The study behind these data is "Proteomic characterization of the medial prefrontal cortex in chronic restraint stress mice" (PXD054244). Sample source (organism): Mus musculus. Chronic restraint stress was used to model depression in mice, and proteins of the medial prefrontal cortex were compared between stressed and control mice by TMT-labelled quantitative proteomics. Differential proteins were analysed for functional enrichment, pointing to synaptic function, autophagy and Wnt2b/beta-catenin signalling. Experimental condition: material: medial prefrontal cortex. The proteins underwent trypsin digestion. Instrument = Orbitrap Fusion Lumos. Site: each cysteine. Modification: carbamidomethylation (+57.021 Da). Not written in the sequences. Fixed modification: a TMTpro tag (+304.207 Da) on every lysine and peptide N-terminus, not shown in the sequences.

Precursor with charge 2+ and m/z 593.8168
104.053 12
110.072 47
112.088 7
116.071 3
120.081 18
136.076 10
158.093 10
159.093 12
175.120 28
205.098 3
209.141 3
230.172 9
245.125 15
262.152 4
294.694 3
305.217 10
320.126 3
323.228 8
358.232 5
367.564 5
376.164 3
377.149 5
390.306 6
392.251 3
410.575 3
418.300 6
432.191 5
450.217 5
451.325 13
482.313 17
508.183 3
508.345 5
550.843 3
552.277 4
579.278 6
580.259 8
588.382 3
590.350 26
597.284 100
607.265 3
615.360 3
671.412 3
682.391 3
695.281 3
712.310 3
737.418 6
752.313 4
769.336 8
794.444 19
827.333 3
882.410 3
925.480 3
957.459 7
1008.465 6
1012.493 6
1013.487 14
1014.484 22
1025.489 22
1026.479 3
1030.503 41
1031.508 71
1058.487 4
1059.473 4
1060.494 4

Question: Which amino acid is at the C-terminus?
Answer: Arginine (R).

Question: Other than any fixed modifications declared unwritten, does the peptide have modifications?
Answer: Modifications to report: none.

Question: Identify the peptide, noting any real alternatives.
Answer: IGDFGMSR, probability 0.99

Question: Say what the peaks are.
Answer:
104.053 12 M immonium
110.072 47 ?
112.088 7 R-NH3 immonium
116.071 3 ?
120.081 18 F immonium
136.076 10 ?
158.093 10 y1-NH3
159.093 12 ?
175.120 28 y1
205.098 3 internal FG
209.141 3 ?
230.172 9 ?
245.125 15 y2-NH3
262.152 4 y2
294.694 3 ?
305.217 10 intact tag
320.126 3 internal GDF
323.228 8 ?
358.232 5 ?
367.564 5 ?
376.164 3 y3-NH3
377.149 5 internal GDFG
390.306 6 a1
392.251 3 ?
410.575 3 ?
418.300 6 b1
432.191 5 ?
450.217 5 y4
451.325 13 ?
482.313 17 ?
508.183 3 ?
508.345 5 ?
550.843 3 ?
552.277 4 ?
579.278 6 y5-H2O
580.259 8 y5-NH3
588.382 3 ?
590.350 26 b3
597.284 100 y5
607.265 3 ?
615.360 3 ?
671.412 3 ?
682.391 3 ?
695.281 3 y6-NH3
712.310 3 y6
737.418 6 b4
752.313 4 y7-NH3
769.336 8 y7
794.444 19 b5
827.333 3 ?
882.410 3 ?
925.480 3 b6
957.459 7 ?
1008.465 6 ?
1012.493 6 ?
1013.487 14 ?
1014.484 22 ?
1025.489 22 ?
1026.479 3 ?
1030.503 41 ?
1031.508 71 ?
1058.487 4 ?
1059.473 4 ?
1060.494 4 ?

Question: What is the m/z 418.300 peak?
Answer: The ion b1 accounts for m/z 418.300: the first residue (I), charge 1+.

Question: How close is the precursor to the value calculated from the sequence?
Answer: The expected m/z is 593.8141, making the error +4.5 ppm.